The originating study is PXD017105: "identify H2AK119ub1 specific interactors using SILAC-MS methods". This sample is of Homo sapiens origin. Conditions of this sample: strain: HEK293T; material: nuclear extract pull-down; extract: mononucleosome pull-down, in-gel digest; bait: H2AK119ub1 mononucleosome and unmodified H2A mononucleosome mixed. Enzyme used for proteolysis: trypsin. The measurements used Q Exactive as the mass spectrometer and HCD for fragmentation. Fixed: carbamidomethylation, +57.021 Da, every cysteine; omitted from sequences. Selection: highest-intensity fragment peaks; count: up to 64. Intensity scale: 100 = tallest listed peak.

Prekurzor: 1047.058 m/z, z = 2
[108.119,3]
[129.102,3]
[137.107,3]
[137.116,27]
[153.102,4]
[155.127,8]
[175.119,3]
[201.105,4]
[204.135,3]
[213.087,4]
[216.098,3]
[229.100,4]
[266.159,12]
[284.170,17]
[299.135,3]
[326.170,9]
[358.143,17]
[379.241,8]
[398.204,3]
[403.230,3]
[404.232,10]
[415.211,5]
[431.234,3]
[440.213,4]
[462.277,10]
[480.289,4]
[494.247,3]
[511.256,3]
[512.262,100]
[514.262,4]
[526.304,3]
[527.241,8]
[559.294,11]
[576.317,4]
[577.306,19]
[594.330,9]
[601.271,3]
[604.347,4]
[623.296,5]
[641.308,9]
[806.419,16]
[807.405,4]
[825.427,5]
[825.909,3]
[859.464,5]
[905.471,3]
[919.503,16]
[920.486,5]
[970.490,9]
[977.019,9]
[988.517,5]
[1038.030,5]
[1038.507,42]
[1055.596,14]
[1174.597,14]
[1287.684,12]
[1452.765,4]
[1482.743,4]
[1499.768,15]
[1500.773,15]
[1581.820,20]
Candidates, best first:
#1 K[+8.0142]LETNPDIK[+8.0142]PSNVEPMEK[+8.0142] (99%)
Modified residues: a heavy SILAC label on K1, a heavy SILAC label on K9 and a heavy SILAC label on K18; Chemical formula: C71[13C]18H149N17[15N]6O31S; Theoretical neutral mass: 2092.0937 Da; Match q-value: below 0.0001; Organism: Homo sapiens; Neutral mass: 2092.101 Da
Peak annotations: 137.116 is y1-H2O, 155.127 is y1, 201.105 is int(PM-CO), 213.087 is int(PD), 216.098 is int(TN), 229.100 is int(PM), 266.159 is y2-H2O, 284.170 is y2, 299.135 is int(PSN), 326.170 is int(PDI), 358.143 is int(EPM), 379.241 is b3, 398.204 is int(PSNV), 415.211 is y3, 440.213 is int(NPDI), 462.277 is b4-H2O, 480.289 is b4, 494.247 is y4-H2O, 512.262 is y4, 527.241 is int(PSNVE), 576.317 is b5-H2O, 577.306 is b5-NH3, 594.330 is b5, 623.296 is y5-H2O, 641.308 is y5, 806.419 is b7, 807.405 is y14++, 905.471 is b16++, 919.503 is b8, 970.490 is y17-NH3++, 1038.030 is precursor-H2O++, 1038.507 is y9, 1055.596 is b9, 1174.597 is y10, 1287.684 is y11, 1482.743 is y13-NH3, 1499.768 is y13, 1500.773 is y13 isotope, 1581.820 is b14